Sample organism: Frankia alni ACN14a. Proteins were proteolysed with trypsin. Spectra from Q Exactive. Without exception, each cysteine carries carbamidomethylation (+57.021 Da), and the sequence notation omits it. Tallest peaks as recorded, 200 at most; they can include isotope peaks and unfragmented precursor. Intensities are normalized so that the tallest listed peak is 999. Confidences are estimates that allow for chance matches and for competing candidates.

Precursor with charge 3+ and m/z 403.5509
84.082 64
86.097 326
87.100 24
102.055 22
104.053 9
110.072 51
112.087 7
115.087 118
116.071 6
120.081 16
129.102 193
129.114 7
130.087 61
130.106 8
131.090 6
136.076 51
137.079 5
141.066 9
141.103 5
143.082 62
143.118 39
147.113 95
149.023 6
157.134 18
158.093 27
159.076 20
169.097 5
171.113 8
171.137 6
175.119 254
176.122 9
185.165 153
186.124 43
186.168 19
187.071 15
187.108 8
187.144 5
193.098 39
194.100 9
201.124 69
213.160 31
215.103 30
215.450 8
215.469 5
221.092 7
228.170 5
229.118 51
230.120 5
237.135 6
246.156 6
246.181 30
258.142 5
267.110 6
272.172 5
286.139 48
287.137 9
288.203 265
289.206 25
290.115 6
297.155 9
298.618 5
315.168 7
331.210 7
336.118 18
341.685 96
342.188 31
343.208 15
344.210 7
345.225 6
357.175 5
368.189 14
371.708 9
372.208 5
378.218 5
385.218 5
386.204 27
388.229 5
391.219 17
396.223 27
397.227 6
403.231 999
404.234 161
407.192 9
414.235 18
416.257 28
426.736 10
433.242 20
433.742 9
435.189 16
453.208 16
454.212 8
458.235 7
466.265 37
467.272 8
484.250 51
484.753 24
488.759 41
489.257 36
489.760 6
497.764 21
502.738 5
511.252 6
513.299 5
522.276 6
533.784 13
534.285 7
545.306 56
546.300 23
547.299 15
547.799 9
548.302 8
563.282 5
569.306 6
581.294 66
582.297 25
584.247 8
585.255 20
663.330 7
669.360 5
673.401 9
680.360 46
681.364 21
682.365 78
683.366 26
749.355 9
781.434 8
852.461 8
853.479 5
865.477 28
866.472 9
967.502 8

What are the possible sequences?
AAVDAVHEAAVR - very strong, 99%

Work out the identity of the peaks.
102.055 [immonium E]; 110.072 [immonium H]; 112.087 [immonium R-NH3]; 115.087 [a(2)]; 129.114 [immonium R]; 143.082 [b(2)]; 158.093 [y(1)-NH3]; 175.119 [y(1)]; 176.122 [y(1) 13C]; 286.139 [internal AVD]; 341.685 [y(6)^2+]; 342.188 [y(6)^2+ 13C]; 345.225 [y(3)]; 357.175 [b(4)]; 391.219 [y(7)^2+]; 416.257 [y(4)]; 426.736 [y(8)^2+]; 484.250 [y(9)^2+]; 484.753 [y(9)^2+ 13C]; 533.784 [y(10)^2+]; 534.285 [y(10)^2+ 13C]; 545.306 [y(5)]; 569.306 [y(11)^2+]; 682.365 [y(6)]; 683.366 [y(6) 13C]; 781.434 [y(7)]; 852.461 [y(8)]; 967.502 [y(9)]

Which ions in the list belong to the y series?
y1, y3, y4, y5, y6, y7, y8, y9, y10 and y11.

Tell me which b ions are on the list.
b2 and b4.

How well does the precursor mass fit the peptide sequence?
The expected m/z is 403.5509, making the error -0.1 ppm.

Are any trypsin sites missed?
None.